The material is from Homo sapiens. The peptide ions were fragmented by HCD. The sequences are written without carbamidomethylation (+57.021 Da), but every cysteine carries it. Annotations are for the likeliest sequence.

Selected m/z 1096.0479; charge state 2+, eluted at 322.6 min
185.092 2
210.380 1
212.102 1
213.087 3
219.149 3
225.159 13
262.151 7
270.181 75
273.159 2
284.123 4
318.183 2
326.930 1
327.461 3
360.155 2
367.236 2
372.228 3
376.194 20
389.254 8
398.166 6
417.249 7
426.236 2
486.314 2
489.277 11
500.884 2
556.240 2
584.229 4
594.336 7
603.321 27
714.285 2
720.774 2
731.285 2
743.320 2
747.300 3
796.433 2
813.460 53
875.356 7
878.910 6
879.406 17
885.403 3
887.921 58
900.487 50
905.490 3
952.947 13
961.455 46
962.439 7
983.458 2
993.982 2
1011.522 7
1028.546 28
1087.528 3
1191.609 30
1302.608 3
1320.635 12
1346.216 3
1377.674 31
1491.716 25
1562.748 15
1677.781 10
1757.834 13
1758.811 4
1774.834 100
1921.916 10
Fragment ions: y2 +SR at 262.151 | y3 +N at 376.194 | y4 +L at 489.277 | y5 +N at 603.321 | y7 +PI at 813.460 | y8 +S at 900.487 | y9 +Q at 1028.546 | y10 +Y at 1191.609 | y12 +GE at 1377.674 | y13 +N at 1491.716 | y14 +A at 1562.748 | y15 +D at 1677.781 | y16 +P at 1774.834 | y16^2 at 887.921 | y17 +F at 1921.916 | y17^2 at 961.455 | b3 +GLV at 270.181 | b4 +F at 417.249 | y7-NH3 at 796.433 | y9-NH3 at 1011.522 | y16-H2O^2 at 878.910 | y16-NH3^2 at 879.406 | y17-NH3^2 at 952.947 | a4 at 389.254 | p-NH3^2 at 1087.528 | int. SP at 185.092 | int. PD at 213.087 | int. PDA at 284.123 | int. FPD at 360.155 | int. PDAN at 398.166 | int. QSPI at 426.236 | int. PDANGE at 584.229
Shortlist:
#1 GLVFPDANGEYQSPINLNSR - 99%
PTMs: none
Elemental formula: C96H147N27O32
Calculated mass: 2190.0705 Da
Error: +4.9 ppm
Bond coverage: 14 of 19
From protein: Carbonic anhydrase-related protein (CA8, P35219)
Residues: 38-57
Precursor neutral mass: 2190.081 Da
Order taken from the database: G1-V3, G9-E10, P14-I15, S19-R20